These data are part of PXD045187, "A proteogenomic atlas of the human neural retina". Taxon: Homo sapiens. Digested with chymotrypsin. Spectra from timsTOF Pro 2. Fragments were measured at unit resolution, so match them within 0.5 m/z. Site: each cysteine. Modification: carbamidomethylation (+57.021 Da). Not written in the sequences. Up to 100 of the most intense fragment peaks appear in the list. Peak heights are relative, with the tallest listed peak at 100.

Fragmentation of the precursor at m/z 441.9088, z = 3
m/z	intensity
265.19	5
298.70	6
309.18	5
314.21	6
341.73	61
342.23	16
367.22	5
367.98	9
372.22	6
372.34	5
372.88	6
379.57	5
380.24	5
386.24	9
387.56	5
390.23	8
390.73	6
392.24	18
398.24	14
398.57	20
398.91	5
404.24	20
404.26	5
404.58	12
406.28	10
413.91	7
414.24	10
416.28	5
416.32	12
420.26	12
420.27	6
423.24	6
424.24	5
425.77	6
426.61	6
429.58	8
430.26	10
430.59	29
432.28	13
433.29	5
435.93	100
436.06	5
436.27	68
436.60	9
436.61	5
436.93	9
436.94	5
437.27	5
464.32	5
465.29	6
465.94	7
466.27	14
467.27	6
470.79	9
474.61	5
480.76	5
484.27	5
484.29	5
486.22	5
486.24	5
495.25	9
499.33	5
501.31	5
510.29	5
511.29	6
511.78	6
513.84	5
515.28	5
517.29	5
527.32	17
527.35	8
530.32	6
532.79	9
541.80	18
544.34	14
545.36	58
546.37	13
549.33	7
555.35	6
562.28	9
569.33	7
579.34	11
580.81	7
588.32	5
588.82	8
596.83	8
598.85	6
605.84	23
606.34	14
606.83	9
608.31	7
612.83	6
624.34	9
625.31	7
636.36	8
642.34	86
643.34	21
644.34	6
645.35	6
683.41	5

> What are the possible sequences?
QRELDHERKL [0.99]

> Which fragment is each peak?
{"y5 2+": 341.73, "a3": 386.24, "b6 2+ or y6-H2O 2+": 390.23, "b3": 414.24, "y3": 416.32, "precursor-H2O 3+": 435.93, "b4": 527.32, "b8 2+": 532.79, "y4": 545.36, "y4 iso1": 546.37, "b5": 642.34, "b5 iso1": 643.34}

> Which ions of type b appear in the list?
b3, b4, b5 and b8.